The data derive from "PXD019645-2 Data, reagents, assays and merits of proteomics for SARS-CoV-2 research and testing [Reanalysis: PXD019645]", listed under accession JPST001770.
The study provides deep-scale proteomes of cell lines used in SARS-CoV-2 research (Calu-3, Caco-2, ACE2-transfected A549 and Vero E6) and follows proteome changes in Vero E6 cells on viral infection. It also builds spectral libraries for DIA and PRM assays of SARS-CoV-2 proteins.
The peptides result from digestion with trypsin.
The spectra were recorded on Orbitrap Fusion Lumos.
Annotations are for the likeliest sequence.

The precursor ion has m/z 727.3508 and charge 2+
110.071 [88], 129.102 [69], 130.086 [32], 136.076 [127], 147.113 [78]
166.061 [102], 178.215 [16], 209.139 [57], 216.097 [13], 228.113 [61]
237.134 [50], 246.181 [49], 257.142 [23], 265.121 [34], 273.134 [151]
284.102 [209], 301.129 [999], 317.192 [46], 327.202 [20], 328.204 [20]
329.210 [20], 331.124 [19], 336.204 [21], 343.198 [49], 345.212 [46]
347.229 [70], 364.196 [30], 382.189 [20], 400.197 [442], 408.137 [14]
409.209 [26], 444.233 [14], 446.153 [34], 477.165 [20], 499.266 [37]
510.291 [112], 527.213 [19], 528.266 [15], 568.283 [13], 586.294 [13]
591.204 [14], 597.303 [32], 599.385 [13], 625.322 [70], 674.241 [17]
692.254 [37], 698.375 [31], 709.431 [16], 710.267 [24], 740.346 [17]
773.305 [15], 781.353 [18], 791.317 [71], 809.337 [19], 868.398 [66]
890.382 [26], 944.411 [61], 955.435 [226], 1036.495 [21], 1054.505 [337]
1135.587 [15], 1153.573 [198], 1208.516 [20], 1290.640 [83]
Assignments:
147.11,y1
246.18,y2
347.23,y3
510.29,y4
625.32,y5
740.35,y6
868.40,y8
955.44,y9
1054.51,y10
1153.57,y11
1290.64,y12
301.13,b2
400.20,b3
499.27,b4
586.29,b5
944.41,b9
1208.52,b11
129.10,y1-H2O
130.09,y1-NH3
1036.50,y10-H2O
382.19,b3-H2O
568.28,b5-H2O
273.13,a2
209.14,internal-HV-CO
216.10,internal-SGA
237.13,internal-HV
265.12,internal-YT
331.12,internal-SGAD
336.20,internal-HVV
343.20,internal-VVSG
110.07,H immonium
136.08,Y immonium
Proposed sequence: YHVVSGADDYTVK
Confidence: 99%
Lower-ranked matches: nothing close
Elemental formula: C65H96N16O22
Calculated monoisotopic mass: 1452.6885 Da
Precursor mass error: -1.0 ppm
Explained intensity: 77%
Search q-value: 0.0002
Measured neutral mass: 1452.687 Da
Order taken from the database: G6-A7